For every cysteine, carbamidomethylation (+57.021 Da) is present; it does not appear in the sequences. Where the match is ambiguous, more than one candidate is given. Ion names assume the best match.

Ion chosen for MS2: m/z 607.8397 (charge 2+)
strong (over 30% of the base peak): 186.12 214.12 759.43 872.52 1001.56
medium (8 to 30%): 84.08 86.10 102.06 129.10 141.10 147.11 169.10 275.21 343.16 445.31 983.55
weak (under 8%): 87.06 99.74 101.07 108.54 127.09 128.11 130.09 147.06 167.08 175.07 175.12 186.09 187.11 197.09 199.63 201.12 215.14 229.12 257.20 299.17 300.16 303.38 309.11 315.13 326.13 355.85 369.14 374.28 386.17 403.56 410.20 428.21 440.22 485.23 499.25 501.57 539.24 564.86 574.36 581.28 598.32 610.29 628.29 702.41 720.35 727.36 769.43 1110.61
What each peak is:
y(1) 147.11
y(2) 275.21
y(3) 374.28
y(4) 445.31
y(5) 574.36
y(6) 702.41
y(7) 759.43
y(8) 872.52
y(9) 1001.56
b(2) 214.12
b(3) 343.16
y(1)-H2O 129.10
y(1)-NH3 130.09
y(2)-H2O 257.20
y(9)-H2O 983.55
b(2)-NH3 197.09
b(3)-NH3 326.13
a(1) 87.06
a(2) 186.12
internal GQ 186.09
internal VE-CO 201.12
internal VE 229.12
internal LGQ 299.17
internal ELG 300.16
internal GQE 315.13
internal GQEA 386.17
internal ELGQ 428.21
K-NH3 immonium 84.08
L/I immonium 86.10
Q immonium 101.07
E immonium 102.06
Candidate peptides:
1. NVELGQEAVKK | 99%
PTMs: none | Formula: C52H91N15O18 | Precursor error: -1.5 ppm | Matched intensity: 83% | Backbone bonds with an ion: 9 of 10 | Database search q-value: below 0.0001 | Protein: carbonyl reductase (NADPH) (G4VQT7) | Protein positions: 39-49 | Protein's organism: Schistosoma mansoni | Observed mass: 1213.665 Da

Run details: The origin of the sample is Schistosoma mansoni. Sample details: material: esophageal fragment of adult worm; time: adult, 45 days after mouse infection. Proteins were digested with trypsin. MS used: Q Exactive HF.